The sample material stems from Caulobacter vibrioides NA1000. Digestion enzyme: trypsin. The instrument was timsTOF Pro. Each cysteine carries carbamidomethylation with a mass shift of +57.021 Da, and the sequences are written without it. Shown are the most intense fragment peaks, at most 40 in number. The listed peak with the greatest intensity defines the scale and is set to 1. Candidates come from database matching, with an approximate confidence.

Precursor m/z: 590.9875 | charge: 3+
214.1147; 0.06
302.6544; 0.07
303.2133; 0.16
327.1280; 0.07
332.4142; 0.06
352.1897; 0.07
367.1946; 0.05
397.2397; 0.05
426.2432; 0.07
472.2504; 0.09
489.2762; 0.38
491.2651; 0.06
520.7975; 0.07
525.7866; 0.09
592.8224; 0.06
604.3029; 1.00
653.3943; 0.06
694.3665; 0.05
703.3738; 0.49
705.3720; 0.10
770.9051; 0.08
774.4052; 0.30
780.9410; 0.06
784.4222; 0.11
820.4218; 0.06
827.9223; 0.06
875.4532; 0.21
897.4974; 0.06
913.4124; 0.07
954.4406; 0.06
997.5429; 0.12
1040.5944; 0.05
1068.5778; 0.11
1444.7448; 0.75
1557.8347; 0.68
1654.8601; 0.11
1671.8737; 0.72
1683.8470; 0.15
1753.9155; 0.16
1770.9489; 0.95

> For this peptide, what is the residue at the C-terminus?
R, that is, arginine.

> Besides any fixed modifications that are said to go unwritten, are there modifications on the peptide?
No reportable modification.

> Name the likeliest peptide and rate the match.
#1 VNLGLRGGETAVDGEKR [0.99]

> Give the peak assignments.
- 214.1147: b2
- 302.6544: y5^2+
- 303.2133: y2
- 352.1897: y6^2+
- 367.1946: b4-17
- 472.2504: y4-17
- 489.2762: y4
- 525.7866: b11-18^2+
- 604.3029: y5
- 694.3665: y13^2+
- 703.3738: y6
- 770.9051: y15-17^2+
- 774.4052: y7
- 827.9223: y16-17^2+
- 875.4532: y8
- 997.5429: b10
- 1068.5778: b11
- 1444.7448: y14
- 1557.8347: y15
- 1654.8601: y16-17
- 1671.8737: y16
- 1770.9489: p

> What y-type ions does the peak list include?
y2, y4, y5, y6, y7, y8, y13, y14, y15 and y16.

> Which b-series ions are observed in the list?
b2, b10 and b11.

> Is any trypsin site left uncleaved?
2 (after R6 and K16).

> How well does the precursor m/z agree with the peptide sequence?
Calculation gives m/z 590.9867, hence an error of +1.3 ppm.